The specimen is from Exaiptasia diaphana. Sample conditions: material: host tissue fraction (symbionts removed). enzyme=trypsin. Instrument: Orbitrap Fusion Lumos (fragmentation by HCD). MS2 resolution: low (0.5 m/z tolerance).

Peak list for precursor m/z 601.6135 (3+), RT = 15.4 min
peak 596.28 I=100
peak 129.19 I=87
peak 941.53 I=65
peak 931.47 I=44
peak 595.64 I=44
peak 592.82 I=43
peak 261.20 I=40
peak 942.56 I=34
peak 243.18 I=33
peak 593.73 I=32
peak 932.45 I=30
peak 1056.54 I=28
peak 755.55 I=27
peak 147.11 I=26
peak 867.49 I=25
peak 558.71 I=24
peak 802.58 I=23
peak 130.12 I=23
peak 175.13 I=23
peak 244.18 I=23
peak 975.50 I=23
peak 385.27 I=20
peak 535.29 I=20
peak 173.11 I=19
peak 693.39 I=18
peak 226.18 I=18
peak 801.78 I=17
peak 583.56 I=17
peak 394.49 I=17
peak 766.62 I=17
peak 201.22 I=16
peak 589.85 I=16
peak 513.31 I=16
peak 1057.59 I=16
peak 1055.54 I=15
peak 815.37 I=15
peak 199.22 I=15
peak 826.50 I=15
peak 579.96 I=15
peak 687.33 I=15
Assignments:
175.13	y1+ +R
766.62	y12++
801.78	y13++ +A
535.29	y13+++
558.71	y14+++ +A
385.27	y3-NH3+
513.31	y4-NH3+
1055.54	y8-H2O+
1056.54	y8-NH3+
173.11	a2+
201.22	b2+ or b4++
595.64	precursor-H2O+++
1057.59	y8-NH3+ iso1
Top hit: EAAEEAEREEEQARR, 90%
Elemental formula: C70H115N25O31; Backbone bonds with an ion: 4 of 14; Observed mass: 1801.819 Da; Order not fixed by the main ion series: E4-R14